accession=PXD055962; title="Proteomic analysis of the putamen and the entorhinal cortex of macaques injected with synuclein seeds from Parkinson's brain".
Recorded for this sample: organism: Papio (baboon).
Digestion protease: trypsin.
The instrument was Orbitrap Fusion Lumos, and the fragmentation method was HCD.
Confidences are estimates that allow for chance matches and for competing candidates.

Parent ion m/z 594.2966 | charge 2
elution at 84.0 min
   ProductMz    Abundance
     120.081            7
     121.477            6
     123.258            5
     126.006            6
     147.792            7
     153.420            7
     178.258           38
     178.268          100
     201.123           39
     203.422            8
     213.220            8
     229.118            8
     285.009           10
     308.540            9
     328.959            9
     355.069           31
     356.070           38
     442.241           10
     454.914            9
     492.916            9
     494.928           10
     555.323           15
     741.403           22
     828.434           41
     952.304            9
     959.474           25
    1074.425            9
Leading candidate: DLMSWIN(-nh3)GIR (favoured, 70%); else another sequence or form (outside chance, 30%)
Observed mass: 1186.579 Da
Labelled peaks: 201.12 is a2; 229.12 is b2; 442.24 is y4; 555.32 is y5; 741.40 is y6; 828.43 is y7; 959.47 is y8